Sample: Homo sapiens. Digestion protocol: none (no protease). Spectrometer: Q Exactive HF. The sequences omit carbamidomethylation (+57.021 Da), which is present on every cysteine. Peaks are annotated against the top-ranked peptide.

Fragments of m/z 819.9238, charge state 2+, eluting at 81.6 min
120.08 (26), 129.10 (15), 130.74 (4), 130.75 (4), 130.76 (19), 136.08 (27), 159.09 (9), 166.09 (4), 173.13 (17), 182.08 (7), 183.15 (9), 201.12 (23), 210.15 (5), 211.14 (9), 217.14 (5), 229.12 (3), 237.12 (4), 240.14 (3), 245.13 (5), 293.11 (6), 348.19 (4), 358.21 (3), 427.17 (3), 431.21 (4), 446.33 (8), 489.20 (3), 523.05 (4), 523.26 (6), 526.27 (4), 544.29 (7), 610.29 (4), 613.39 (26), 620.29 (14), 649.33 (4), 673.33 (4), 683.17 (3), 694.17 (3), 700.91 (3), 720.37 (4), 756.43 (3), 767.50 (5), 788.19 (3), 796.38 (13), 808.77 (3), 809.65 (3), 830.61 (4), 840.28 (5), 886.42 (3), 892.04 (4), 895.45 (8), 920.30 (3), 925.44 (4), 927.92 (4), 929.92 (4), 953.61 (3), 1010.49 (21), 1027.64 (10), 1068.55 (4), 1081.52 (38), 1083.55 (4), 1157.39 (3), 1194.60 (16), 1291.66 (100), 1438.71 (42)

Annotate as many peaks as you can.
182.08,y1 +Y
796.38,y6
895.45,y7 +V
1010.49,y8 +D
1081.52,y9 +A
1194.60,y10 +L
1291.66,y11 +P
201.12,b2 +TV
348.19,b3 +F
293.11,y2-H2O
173.13,a2
183.15,int(PL-CO)
211.14,int(PL)
217.14,int(FP-CO)
245.13,int(FP)
358.21,int(FPL)
120.08,immonium F
136.08,immonium Y

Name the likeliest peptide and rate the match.
1. TVFPLADVSRIEEY [confident, 99%]

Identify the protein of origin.
Cell surface hyaluronidase CEMIP2 (CEMIP2, Q9UHN6), residues 1263 to 1276.